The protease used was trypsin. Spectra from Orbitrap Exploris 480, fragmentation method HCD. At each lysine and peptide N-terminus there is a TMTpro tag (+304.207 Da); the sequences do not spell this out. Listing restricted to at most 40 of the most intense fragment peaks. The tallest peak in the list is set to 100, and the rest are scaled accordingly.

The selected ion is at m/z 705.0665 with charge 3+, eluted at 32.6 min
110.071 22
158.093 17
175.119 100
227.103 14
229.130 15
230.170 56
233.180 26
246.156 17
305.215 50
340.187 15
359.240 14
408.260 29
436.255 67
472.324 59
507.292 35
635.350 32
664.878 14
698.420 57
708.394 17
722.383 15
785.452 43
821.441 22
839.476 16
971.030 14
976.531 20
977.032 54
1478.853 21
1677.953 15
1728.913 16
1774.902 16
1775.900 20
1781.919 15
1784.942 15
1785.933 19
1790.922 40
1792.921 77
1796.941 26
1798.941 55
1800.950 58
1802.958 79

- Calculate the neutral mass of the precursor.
  Take the m/z, subtract 1.00728, multiply what remains by 3, and you get 2112.178 Da.

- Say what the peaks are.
  - 158.093: y1-17
- 175.119: y1
- 227.103: int PE
- 229.130: y2-17
- 246.156: y2
- 305.215: tag ion
- 340.187: int PEL
- 359.240: y3
- 408.260: a1
- 436.255: b1
- 472.324: y4
- 507.292: b2
- 635.350: b3
- 664.878: b7^2
- 698.420: y6
- 708.394: b8^2
- 722.383: b4
- 785.452: y7
- 821.441: b10^2
- 839.476: y13^2
- 1478.853: y11
- 1677.953: y13

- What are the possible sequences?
  * MAQSSSKSPELLAR: near certain